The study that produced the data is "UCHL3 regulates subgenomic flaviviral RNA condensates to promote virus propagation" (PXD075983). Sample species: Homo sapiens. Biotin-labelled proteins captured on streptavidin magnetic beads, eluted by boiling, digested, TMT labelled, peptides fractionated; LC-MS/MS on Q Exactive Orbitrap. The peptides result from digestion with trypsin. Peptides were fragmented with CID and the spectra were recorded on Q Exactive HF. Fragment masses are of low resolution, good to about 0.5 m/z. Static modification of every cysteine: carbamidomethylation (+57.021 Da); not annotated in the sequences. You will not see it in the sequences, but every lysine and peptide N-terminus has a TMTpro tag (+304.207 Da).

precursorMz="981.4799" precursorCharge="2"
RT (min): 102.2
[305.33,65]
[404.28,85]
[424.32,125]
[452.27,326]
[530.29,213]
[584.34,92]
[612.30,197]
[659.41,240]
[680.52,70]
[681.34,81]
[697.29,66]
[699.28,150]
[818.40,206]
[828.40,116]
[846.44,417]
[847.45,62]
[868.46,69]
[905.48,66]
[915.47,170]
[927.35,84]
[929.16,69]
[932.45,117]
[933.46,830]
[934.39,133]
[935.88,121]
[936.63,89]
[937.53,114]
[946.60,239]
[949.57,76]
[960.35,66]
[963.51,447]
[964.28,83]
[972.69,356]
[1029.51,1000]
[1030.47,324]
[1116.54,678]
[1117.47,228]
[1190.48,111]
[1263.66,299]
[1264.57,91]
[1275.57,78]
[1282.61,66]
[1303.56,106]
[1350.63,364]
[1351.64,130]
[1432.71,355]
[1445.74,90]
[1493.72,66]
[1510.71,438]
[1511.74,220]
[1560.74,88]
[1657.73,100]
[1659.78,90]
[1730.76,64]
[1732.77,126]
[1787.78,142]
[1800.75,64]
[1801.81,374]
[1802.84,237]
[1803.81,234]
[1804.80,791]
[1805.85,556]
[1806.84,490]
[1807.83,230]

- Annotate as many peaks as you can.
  {"530.29": "y4", "659.41": "y5 +E", "932.45": "y7 +CI", "1029.51": "y8 +P", "1116.54": "y9 +S", "1263.66": "y10 +F", "1350.63": "y11 +S", "1510.71": "y12 +C", "452.27": "b1 +F", "612.30": "b2 +C", "699.28": "b3 +S", "846.44": "b4 +F", "933.46": "b5 +S", "1190.48": "b7 +PC", "1303.56": "b8 +I", "1432.71": "b9 +E", "1560.74": "b10 +Q", "1659.78": "b11 +V", "1787.78": "b12 +Q", "1493.72": "y12-NH3", "681.34": "b3-H2O", "828.40": "b4-H2O", "424.32": "a1", "584.34": "a2", "818.40": "a4", "905.48": "a5", "1275.57": "a8", "915.47": "b5-H2O or y7-NH3", "972.69": "prec-H2O 2+", "847.45": "b4 isotope", "934.39": "b5 isotope", "1117.47": "y9 isotope", "1264.57": "y10 isotope", "1351.64": "y11 isotope", "1511.74": "y12 isotope"}

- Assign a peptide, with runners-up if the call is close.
  #1 FCSFSPCIEQVQR, 99%

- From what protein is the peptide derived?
  tRNA (adenine(58)-N(1))-methyltransferase catalytic subunit TRMT61A (TRMT61A, Q96FX7), residues 203 to 215.

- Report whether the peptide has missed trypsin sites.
  It has none.